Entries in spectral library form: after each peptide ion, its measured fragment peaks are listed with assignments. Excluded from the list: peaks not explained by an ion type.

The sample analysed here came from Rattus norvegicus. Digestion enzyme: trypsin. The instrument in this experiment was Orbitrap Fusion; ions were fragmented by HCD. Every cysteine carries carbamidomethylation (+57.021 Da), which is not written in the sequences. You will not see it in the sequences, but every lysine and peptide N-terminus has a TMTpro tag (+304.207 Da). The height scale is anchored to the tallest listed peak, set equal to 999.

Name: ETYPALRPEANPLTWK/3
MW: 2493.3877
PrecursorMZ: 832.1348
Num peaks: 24
227.102 74 internal-PE
305.214 346 intact tag
406.262 84 a1
434.257 442 b1
451.320 999 y1
535.305 214 b2
568.325 185 b7²⁺
637.399 467 y2
670.373 124 a3
681.372 95 b9²⁺
698.368 392 b3
738.447 304 y3
773.914 257 b11²⁺
822.439 135 b12²⁺
866.458 119 b5
878.982 110 b13²⁺
899.020 165 y13²⁺
920.500 136 b14-H2O²⁺
929.504 144 b14²⁺
948.583 258 y5
1031.076 106 y15²⁺
1118.616 87 b7-NH3
1359.758 85 y9
1546.817 92 b11
Confidence: 0.99

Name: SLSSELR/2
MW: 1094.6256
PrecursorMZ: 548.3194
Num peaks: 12
158.092 191 y1-NH3
175.119 899 y1
271.176 203 y2-NH3
288.203 999 y2
305.214 227 intact tag
392.246 167 b1
505.331 140 b2
592.363 119 b3
661.384 191 b4-H2O
679.394 152 b4
780.442 139 a5
808.437 451 b5
Confidence: 0.99